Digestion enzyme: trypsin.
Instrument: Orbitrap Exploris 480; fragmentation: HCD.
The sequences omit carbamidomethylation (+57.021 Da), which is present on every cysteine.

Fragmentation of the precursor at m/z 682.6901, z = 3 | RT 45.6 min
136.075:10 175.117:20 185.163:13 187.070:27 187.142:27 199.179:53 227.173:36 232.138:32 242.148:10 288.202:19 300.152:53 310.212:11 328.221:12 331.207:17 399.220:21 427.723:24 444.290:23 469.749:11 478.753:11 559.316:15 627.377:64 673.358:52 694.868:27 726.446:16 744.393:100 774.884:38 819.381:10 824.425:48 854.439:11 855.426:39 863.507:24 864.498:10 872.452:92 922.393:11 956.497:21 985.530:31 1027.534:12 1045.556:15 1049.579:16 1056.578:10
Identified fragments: y1 +R 175.117 | y2 +I 288.202 | y5 +PLE 627.377 | y6 +V 726.446 | y7 +H 863.507 | y8 +W 1049.579 | y12++ 694.868 | y13++ +C 774.884 | y14++ +V 824.425 | b2 +GE 187.070 | b3 +L 300.152 | b4 +V 399.220 | internal VPL 310.212
Match: GELVVCGGPQWHVPLEIR, confident, 99%
Modified residues: only the fixed ones; Elemental formula: C92H144N26O25S; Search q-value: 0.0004; Observed mass: 2045.048 Da; Residues the ladder does not order: G1-E2, G7-Q10, P14-E16